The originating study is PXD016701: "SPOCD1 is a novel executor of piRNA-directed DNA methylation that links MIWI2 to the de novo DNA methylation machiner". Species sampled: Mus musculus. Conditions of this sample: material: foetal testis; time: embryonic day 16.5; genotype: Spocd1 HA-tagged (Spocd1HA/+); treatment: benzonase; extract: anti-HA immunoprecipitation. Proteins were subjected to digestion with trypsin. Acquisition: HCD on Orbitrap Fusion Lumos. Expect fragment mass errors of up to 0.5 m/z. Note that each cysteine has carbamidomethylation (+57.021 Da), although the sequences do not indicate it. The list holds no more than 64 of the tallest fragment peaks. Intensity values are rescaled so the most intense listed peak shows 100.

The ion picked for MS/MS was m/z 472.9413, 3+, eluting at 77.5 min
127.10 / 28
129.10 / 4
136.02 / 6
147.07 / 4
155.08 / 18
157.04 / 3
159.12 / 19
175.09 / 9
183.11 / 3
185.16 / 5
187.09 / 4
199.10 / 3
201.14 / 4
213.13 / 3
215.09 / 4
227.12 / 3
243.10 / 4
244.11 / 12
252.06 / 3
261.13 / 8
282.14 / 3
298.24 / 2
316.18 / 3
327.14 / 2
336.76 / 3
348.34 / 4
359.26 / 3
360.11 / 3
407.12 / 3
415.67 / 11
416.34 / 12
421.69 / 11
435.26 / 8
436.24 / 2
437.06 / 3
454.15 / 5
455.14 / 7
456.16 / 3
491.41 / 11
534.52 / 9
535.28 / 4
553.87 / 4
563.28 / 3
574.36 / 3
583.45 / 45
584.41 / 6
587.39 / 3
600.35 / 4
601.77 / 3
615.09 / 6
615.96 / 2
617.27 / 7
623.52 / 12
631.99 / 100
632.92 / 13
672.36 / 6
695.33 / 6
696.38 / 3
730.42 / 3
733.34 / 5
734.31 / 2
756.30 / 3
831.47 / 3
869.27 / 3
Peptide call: GPPPSPVLPPFRR
Probability correct: 99%
Molecular formula: C67H105N19O15; Theoretical neutral mass: 1415.8038 Da; Backbone bonds with an ion: 5 of 12; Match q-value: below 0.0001; Source protein: SPOC domain-containing protein 1 (Spocd1, B1ASB6); Protein's organism: Mus musculus; Measured neutral mass: 1415.802 Da; Order taken from the database: G1-P2, P4-S5, P6-L8, P9-R12
Fragment annotation:
  631.99 y11++
  583.45 y10++
  127.10 a2
  155.08 b2
  491.41 y8++
  421.69 b9++ or y11+++
  175.09 y1
  672.36 y5
  252.06 b3